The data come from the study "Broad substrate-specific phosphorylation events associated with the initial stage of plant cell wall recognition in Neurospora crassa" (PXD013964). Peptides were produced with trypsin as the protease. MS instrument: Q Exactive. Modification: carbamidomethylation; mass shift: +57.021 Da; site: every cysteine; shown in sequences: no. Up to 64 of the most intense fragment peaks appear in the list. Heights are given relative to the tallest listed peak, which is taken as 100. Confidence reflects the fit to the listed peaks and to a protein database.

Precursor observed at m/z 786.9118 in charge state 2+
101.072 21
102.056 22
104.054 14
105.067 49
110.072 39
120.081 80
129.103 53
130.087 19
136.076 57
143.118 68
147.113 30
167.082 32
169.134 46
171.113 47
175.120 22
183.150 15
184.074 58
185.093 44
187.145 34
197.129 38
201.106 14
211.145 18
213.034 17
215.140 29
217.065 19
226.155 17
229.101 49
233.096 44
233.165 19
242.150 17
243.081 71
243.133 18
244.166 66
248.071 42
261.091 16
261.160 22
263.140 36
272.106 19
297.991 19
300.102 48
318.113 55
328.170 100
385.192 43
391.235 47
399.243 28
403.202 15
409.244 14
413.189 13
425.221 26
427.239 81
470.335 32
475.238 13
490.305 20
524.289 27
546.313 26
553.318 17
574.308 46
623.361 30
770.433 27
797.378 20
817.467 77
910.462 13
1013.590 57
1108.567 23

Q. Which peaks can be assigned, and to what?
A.
- y1 +K, 147.113
- y2 +P, 244.166
- y3 +F, 391.235
- y4 +V, 490.305
- y7 +PMV, 817.467
- y9 +PV, 1013.590
- b2 +EM, 261.091
- b3 +G, 318.113
- y1-H2O, 129.103
- y1-NH3, 130.087
- y2-H2O, 226.155
- b2-H2O, 243.081
- b3-H2O, 300.102
- b4-H2O, 413.189
- a1, 102.056
- a2, 233.096
- internal VPM, 328.170
- internal PVPM, 425.221
- internal VPMV, 427.239
- internal PVPMV, 524.289
- internal PMVVF, 574.308
- internal PVPMVV, 623.361
- imm. M, 104.054
- imm. F, 120.081

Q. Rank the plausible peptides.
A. EMGLEPVPMVVFPK
Chance of being right: 99%

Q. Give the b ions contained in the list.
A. b2 and b3.

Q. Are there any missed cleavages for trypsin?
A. Count: 0.